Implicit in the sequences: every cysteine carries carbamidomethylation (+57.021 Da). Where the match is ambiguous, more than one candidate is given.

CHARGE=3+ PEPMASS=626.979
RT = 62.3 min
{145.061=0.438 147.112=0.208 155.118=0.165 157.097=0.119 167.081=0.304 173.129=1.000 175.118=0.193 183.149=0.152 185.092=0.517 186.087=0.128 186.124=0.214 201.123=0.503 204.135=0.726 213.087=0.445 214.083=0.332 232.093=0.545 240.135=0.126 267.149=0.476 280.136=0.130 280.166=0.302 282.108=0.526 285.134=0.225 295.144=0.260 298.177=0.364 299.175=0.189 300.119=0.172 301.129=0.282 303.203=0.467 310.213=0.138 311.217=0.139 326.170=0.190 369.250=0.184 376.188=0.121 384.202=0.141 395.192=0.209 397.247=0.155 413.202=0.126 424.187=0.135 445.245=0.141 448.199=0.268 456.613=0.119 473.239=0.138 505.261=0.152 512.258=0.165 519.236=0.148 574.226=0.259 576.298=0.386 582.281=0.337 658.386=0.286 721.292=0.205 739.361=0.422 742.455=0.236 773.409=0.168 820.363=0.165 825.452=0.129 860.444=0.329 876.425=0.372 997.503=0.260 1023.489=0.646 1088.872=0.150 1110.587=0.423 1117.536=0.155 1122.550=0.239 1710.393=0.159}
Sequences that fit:
* SGSIDPSLVFHYASDVGK: 99%
Mods: none
Bond coverage: 11 of 17
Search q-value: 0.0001
Observed mass: 1877.915 Da
Stretches of unproven order: S1-G2, I4-L8, S14-D15
Fragment annotation:
{145.061=0.438(b(2)) 147.112=0.208(y(1)) 155.118=0.165(?) 157.097=0.119(?) 167.081=0.304(?) 173.129=1.000(?) 175.118=0.193(?) 183.149=0.152(?) 185.092=0.517(?) 186.087=0.128(?) 186.124=0.214(y(2)-H2O) 201.123=0.503(?) 204.135=0.726(y(2)) 213.087=0.445(?) 214.083=0.332(b(3)-H2O) 232.093=0.545(b(3)) 240.135=0.126(?) 267.149=0.476(?) 280.136=0.130(y(6)-NH3^2) 280.166=0.302(internal PSL-H2O) 282.108=0.526(internal DPS-H2O) 285.134=0.225(?) 295.144=0.260(?) 298.177=0.364(internal PSL) 299.175=0.189(?) 300.119=0.172(internal DPS) 301.129=0.282(?) 303.203=0.467(y(3)) 310.213=0.138(?) 311.217=0.139(?) 326.170=0.190(internal IDP) 369.250=0.184(?) 376.188=0.121(?) 384.202=0.141(internal VFH) 395.192=0.209(?) 397.247=0.155(internal PSLV) 413.202=0.126(internal SIDP) 424.187=0.135(?) 445.245=0.141(?) 448.199=0.268(internal FHY) 456.613=0.119(?) 473.239=0.138(?) 505.261=0.152(y(5)) 512.258=0.165(?) 519.236=0.148(internal FHYA) 574.226=0.259(?) 576.298=0.386(y(6)) 582.281=0.337(?) 658.386=0.286(?) 721.292=0.205(?) 739.361=0.422(y(7)) 742.455=0.236(?) 773.409=0.168(?) 820.363=0.165(?) 825.452=0.129(?) 860.444=0.329(?) 876.425=0.372(y(8)) 997.503=0.260(?) 1023.489=0.646(y(9)) 1088.872=0.150(?) 1110.587=0.423(?) 1117.536=0.155(?) 1122.550=0.239(y(10)) 1710.393=0.159(?)}

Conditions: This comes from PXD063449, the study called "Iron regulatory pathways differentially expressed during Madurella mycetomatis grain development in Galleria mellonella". Biological source: Madurella mycetomatis. Recorded for this sample: strain: MM55; material: mycelia; treatment: iron limitation; time: 7 days; medium: iron-deplete yeast nitrogen base with glucose and glutamine, pH 6.5; extract: SDS lysate, FASP tryptic digest. The peptides come from proteins digested with trypsin. Setup: Q Exactive, HCD.